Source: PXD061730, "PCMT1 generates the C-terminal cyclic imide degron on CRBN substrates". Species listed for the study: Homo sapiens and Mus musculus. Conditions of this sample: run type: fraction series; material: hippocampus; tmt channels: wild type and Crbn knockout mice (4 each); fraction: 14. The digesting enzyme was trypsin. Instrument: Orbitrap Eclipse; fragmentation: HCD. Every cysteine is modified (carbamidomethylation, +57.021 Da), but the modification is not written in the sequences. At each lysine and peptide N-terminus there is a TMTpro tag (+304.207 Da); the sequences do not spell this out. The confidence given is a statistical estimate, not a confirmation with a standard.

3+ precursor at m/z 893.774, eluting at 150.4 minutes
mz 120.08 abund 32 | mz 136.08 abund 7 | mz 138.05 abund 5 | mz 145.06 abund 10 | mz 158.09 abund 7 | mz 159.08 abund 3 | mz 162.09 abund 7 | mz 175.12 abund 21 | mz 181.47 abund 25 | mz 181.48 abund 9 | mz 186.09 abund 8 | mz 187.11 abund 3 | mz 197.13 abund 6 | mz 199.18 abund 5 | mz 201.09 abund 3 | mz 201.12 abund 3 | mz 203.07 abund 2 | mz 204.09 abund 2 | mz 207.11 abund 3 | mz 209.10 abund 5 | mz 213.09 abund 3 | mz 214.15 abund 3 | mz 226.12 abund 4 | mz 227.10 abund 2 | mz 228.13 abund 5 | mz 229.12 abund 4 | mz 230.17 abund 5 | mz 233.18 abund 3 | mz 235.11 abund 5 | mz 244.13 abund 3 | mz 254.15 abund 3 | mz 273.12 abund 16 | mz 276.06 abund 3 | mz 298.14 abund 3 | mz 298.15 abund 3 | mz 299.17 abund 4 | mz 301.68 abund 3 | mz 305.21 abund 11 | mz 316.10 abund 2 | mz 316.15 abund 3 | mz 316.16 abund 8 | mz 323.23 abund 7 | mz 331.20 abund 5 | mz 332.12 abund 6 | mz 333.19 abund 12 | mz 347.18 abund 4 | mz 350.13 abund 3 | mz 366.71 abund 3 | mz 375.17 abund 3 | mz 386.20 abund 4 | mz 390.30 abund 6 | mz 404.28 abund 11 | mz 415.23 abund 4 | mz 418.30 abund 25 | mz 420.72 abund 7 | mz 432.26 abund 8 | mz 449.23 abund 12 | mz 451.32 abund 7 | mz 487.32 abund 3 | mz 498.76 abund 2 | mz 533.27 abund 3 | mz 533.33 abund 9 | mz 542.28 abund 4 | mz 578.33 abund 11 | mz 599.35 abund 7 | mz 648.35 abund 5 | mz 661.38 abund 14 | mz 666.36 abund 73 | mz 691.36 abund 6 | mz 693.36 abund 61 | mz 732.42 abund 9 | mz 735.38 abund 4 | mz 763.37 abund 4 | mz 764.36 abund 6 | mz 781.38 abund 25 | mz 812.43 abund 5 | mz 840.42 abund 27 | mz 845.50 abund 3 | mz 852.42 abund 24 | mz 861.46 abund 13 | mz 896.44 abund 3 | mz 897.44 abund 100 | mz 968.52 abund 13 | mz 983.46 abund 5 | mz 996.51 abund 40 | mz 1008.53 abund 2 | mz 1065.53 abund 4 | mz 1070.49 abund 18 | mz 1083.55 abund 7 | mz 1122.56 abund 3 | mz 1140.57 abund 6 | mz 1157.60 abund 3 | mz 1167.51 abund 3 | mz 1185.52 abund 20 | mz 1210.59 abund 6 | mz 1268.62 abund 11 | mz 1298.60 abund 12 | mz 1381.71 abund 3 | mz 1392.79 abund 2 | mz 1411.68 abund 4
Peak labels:
y1 +R 175.12
y3 +GT 333.19
y4 +V 432.26
y6 +SF 666.36
y7 +N[Deamidated] 781.38
y8 +A 852.42
y9 +M 983.46
y10 +S 1070.49
y11 +D 1185.52
y12 +I 1298.60
y13 +L 1411.68
b1 +L 418.30
b2 +C 578.33
b3 +D 693.36
b4 +F 840.42
b5 +G 897.44
b6 +V 996.51
b7 +S 1083.55
b8 +G 1140.57
b9 +Q 1268.62
b10 +L 1381.71
y1-NH3 158.09
y3-NH3 316.16
y4-NH3 415.23
y6-H2O 648.35
y7-H2O 763.37
y7-NH3 764.36
y11-H2O 1167.51
b7-H2O 1065.53
b8-H2O 1122.56
a1 390.30
a4 812.43
a6 968.52
int. SG 145.06
int. GT 159.08
int. GQ 186.09
int. VS 187.11
int. ID-CO 201.12
int. DS 203.07
int. SF-CO 207.11
int. GVS-H2O 226.12
int. ID 229.12
int. SF 235.11
int. GVS 244.13
int. SGQ 273.12
int. CD 276.06
int. IDS-H2O 298.14
int. GQL 299.17
int. IDS 316.15
int. N[Deamidated]SF-H2O 332.12
int. N[Deamidated]SF 350.13
int. SGQL 386.20
F immonium 120.08
cleaved tag 305.21
Assignment: LCDFGVSGQLIDSMAN[Deamidated]SFVGTR
How sure: high
Formula: C109[13C]7H184N28[15N]2O38S2 | Share of listed intensity explained: 73% | Cleavages seen: 19 of 21 | Precursor neutral mass: 2678.300 Da